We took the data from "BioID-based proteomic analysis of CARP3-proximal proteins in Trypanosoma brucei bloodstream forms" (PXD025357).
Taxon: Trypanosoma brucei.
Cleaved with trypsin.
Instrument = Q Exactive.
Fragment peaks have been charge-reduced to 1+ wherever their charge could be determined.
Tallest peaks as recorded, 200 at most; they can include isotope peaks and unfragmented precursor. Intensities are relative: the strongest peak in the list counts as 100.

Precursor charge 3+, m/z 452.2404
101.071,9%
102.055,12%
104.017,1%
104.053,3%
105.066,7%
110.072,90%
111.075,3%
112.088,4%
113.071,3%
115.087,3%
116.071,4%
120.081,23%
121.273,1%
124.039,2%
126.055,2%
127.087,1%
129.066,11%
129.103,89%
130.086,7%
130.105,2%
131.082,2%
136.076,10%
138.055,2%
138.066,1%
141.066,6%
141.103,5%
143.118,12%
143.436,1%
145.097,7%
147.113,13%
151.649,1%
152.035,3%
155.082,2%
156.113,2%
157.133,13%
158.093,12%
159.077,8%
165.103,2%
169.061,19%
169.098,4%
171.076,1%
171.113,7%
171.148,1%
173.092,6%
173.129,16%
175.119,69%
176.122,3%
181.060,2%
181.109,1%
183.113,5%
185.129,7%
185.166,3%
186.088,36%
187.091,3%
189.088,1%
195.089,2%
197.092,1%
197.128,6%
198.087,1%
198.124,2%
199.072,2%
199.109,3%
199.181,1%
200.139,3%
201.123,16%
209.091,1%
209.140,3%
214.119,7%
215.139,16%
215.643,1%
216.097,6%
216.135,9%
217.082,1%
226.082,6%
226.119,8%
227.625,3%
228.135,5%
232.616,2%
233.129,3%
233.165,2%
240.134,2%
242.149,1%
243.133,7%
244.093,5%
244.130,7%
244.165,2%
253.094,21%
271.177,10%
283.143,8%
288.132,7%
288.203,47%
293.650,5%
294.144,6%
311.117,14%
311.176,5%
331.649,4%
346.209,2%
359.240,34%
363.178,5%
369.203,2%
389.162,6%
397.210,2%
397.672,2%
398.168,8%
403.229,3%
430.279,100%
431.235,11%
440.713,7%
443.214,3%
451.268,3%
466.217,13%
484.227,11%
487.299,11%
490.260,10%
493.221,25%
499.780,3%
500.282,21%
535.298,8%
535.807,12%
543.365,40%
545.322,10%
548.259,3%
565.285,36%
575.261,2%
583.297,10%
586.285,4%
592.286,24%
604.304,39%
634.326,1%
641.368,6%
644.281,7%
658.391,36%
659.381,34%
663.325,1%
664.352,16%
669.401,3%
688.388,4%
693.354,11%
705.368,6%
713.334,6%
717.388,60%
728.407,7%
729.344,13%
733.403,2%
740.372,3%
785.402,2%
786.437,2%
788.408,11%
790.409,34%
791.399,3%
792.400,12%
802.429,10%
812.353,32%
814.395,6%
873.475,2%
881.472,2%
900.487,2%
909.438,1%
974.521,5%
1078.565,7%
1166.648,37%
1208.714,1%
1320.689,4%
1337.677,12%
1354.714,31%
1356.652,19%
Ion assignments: {"175.119": "y1", "288.203": "y2", "359.240": "y3", "430.279": "y4", "543.365": "y5", "658.391": "y6", "873.475": "y8", "974.521": "y9", "253.094": "b2", "812.353": "b7", "158.093": "y1-NH3", "271.177": "y2-NH3", "641.368": "y6-NH3", "363.178": "b3-H2O", "232.616": "b4-H2O++", "397.672": "b7-H2O++", "398.168": "b7-NH3++", "1354.714": "p", "101.071": "immonium Q", "110.072": "immonium H", "112.088": "immonium R-NH3", "111.075": "immonium H iso1", "176.122": "y1 iso1"}
Candidate sequences:
1) HDKTSQDLAALR [0.99]
Elemental formula: C56H95N19O20 | Theoretical neutral mass: 1353.7001 Da | Precursor mass error: -0.5 ppm | Explained intensity: 33% | Bond coverage: 9 of 11 | Taxon: Trypanosoma brucei | Observed mass: 1353.699 Da